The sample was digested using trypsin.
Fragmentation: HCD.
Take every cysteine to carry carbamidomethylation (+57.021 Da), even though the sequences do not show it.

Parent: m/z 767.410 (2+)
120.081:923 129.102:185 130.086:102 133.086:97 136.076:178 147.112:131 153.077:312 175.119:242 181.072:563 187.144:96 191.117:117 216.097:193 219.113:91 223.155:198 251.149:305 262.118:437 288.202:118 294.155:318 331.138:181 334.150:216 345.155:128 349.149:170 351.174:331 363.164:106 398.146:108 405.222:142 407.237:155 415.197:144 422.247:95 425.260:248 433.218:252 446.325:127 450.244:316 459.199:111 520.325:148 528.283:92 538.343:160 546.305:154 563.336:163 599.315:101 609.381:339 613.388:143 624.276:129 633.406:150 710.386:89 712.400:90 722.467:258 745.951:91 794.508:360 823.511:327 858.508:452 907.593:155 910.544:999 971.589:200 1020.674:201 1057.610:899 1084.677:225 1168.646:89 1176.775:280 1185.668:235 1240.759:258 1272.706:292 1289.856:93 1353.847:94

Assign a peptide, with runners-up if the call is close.
[+43.0058]-AFSQFSTLALHLR
Estimated confidence: 99%

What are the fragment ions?
imm F 120.081 | y1 175.119 | internal SQ 216.097 | internal LH-CO 223.155 | internal LH 251.149 | b2 262.118 | y2 288.202 | b3-H2O 331.138 | internal FSQ-H2O 345.155 | b3 349.149 | internal FSQ 363.164 | y3 425.260 | b4-H2O 459.199 | y4 538.343 | y5 609.381 | b5 624.276 | y12²⁺ 710.386 | y6 722.467 | y7 823.511 | y8 910.544 | y9 1057.610 | y10-NH3 1168.646 | y10 1185.668 | y11 1272.706

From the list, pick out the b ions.
b2, b3 and b5.